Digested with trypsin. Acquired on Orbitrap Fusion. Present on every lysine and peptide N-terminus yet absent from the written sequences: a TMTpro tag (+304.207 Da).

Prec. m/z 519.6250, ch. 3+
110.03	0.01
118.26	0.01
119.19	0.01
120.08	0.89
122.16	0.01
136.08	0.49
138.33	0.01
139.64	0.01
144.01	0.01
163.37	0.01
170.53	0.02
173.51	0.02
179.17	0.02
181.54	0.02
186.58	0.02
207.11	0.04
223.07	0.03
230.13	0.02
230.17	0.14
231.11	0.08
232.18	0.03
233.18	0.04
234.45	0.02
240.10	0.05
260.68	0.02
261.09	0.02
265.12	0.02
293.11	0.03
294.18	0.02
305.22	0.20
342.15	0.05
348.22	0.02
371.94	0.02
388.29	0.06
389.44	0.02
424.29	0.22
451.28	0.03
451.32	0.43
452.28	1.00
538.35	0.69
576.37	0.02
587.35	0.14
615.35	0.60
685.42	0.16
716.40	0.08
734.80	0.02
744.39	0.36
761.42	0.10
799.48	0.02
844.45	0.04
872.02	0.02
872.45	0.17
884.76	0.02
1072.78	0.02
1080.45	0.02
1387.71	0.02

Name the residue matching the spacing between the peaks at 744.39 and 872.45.
For a gap of 128.06, the match is glutamine (Q), with residue mass 128.06.

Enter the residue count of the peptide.
Peptide length = 7 residues.

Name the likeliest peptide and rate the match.
FYEQFSK, 99%

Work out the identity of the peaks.
451.32 (y1 +K) | 538.35 (y2 +S) | 685.42 (y3 +F) | 452.28 (b1 +F) | 615.35 (b2 +Y) | 744.39 (b3 +E) | 872.45 (b4 +Q) | 260.68 (y2-H2O++) | 424.29 (a1) | 587.35 (a2) | 716.40 (a3) | 844.45 (a4) | 265.12 (internal YE-CO) | 293.11 (internal YE) | 120.08 (Imm-F) | 136.08 (Imm-Y) | 305.22 (intact tag)

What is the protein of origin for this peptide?
Heat shock protein HSP 90-alpha (Hsp90aa1, P07901), residues 438 to 444.

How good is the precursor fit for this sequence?
Calc. m/z 519.6250, error 0.0 ppm.

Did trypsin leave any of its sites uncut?
Count: 0.